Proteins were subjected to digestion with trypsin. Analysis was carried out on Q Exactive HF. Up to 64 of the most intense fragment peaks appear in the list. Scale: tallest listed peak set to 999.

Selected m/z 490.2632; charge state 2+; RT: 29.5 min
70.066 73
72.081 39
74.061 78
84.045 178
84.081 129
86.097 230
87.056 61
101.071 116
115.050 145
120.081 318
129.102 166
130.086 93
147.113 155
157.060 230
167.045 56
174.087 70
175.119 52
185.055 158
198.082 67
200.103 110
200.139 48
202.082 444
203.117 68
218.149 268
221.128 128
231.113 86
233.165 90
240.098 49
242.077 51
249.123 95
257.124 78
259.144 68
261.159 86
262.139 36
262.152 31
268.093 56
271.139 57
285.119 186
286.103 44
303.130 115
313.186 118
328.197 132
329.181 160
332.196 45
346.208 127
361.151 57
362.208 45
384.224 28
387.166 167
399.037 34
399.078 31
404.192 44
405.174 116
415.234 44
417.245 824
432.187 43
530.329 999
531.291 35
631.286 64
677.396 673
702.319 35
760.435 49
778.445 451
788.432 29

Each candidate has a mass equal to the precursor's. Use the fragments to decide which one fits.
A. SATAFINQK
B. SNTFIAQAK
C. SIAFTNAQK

Option B. Matching b and y ions: 1 for A, 9 for B and 2 for C.

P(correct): 0.99
Fragment annotation:
74.061 → Imm-T
84.045 → Imm-Q-NH3
84.081 → Imm-K-NH3
86.097 → Imm-L/I
87.056 → Imm-N
101.071 → Imm-Q
120.081 → Imm-F
129.102 → y1-H2O+
130.086 → y1-NH3+
147.113 → y1+
174.087 → a2+
185.055 → b2-NH3+
200.103 → int AQ
200.139 → y2-H2O+
202.082 → b2+
218.149 → y2+
221.128 → int TF-CO
231.113 → int TF-H2O
233.165 → int FI-CO
249.123 → int TF
261.159 → int FI
271.139 → int AQA
285.119 → b3-H2O+
286.103 → b3-NH3+
303.130 → b3+
313.186 → int IAQ
328.197 → y3-H2O+
329.181 → y3-NH3+
332.196 → int FIA
346.208 → y3+
362.208 → int TFI
384.224 → int IAQA
417.245 → y4+
432.187 → b4-H2O+
530.329 → y5+
677.396 → y6+
760.435 → y7-H2O+
778.445 → y7+